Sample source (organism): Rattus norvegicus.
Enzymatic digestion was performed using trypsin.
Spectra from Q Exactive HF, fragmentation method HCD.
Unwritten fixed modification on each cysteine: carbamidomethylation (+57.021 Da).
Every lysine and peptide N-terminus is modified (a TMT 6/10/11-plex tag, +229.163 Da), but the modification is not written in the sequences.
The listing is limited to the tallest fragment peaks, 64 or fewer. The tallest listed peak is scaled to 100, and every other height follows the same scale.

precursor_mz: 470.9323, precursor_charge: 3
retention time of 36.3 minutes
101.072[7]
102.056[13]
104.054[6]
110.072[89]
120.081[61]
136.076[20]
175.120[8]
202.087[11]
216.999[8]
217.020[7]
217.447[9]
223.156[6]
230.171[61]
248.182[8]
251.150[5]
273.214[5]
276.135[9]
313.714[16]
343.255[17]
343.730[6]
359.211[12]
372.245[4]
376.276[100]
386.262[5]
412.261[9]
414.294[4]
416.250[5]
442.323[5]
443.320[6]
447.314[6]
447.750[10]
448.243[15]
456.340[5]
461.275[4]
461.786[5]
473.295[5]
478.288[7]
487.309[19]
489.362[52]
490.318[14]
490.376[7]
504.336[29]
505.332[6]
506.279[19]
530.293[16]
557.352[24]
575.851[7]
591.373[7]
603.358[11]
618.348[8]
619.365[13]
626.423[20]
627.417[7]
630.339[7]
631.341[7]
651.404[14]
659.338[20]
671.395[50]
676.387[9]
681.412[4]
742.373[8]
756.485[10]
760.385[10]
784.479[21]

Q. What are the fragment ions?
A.
376.276  y1
120.081  Imm-F
230.171  intact tag
504.336  y2
659.338  b3
487.309  y2-NH3
530.293  b2
651.404  y3
102.056  Imm-E
760.385  b4
742.373  b4-H2O
631.341  a3
101.072  Imm-Q
416.250  b1

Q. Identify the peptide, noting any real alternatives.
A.
1) WNETFQK (99%)
Probably co-isolated: LVDNIHIK (3+), giving b2 442.323, y2 489.362, b3 557.352, y3 626.423, b4 671.395, b5 784.479